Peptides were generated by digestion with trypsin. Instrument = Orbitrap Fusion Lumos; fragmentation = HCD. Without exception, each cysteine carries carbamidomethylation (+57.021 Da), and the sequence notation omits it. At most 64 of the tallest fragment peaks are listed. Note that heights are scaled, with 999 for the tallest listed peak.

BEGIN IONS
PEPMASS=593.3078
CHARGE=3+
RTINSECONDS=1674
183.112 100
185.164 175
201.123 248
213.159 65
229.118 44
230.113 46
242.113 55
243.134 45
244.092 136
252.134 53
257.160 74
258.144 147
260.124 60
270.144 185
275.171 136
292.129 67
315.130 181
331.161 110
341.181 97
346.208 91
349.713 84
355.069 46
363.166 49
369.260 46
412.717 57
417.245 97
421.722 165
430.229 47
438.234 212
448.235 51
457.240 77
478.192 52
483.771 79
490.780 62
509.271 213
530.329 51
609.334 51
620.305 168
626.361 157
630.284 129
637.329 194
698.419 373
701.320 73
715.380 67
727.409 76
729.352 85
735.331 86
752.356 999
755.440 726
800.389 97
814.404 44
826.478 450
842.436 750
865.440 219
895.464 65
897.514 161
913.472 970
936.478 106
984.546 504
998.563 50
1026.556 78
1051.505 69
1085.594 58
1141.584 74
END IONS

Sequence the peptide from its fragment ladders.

Given a precursor m/z of 593.3078 and a charge of 3+, the neutral mass equals 1776.902 Da.

y series from the C-terminal end, starting value H2O + H+ (19.018):
y2 275.171: +256.153 = tentatively K + Q, order unknown
y3 438.234: +163.063 = Y
y4 509.271: +71.037 = A
y5 637.329: +128.058 = Q
y6 752.356: +115.027 = D
y7 865.440: +113.084 = L/I
y8 936.478: +71.038 = A
y9 1051.505: +115.027 = D
Last y ion to MH+: 726.40 = unidentified residues

b ladder (N-terminus first), start = proton (1.007):
b2 213.159: +212.152 = tentatively L/I + V, order unknown
b3 369.260: +156.101 = R
b5 626.361: +257.101 = tentatively A + W, or C(+57.02) + P, or E + Q, order unknown
b6 727.409: +101.048 = T
b7 842.436: +115.027 = D
b8 913.472: +71.036 = A
b9 1026.556: +113.084 = L/I
b10 1141.584: +115.028 = D

Sequence with mass gaps: {212.152}R{257.101}TDALDQAY{256.153}. Read L as L or I.

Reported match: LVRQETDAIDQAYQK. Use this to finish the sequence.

Gap 212.152 -> LV (212.152)
Gap 257.101 -> QE (257.101)
Gap 256.153 -> QK (256.154)
Its calculated mass is 1776.901 Da, and the precursor gives 1776.902.

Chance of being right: 99%
Ions assigned: 185.164: a2, 213.159: b2, 229.118: internal ID, 244.092: internal DQ, 257.160: y2-18, 258.144: y2-17, 275.171: y2, 292.129: internal YQ, 315.130: internal DQA, 363.166: internal QAY, 369.260: b3, 412.717: b7-18^2, 421.722: b7^2, 438.234: y3, 448.235: b8-18^2, 457.240: b8^2, 478.192: internal DQAY, 509.271: y4, 609.334: b5-17, 620.305: y5-17, 626.361: b5, 637.329: y5, 727.409: b6, 735.331: y6-17, 752.356: y6, 842.436: b7, 865.440: y7, 895.464: b8-18, 913.472: b8, 936.478: y8, 998.563: a9, 1026.556: b9, 1051.505: y9, 1141.584: b10
Further peaks fit a co-eluting peptide: VTSAAGPALAGAAK (2+), giving 201.123: b2, 346.208: y4, 417.245: y5, 430.229: b5, 530.329: y6, 698.419: y8, 755.440: y9, 826.478: y10, 897.514: y11, 984.546: y12, 1085.594: y13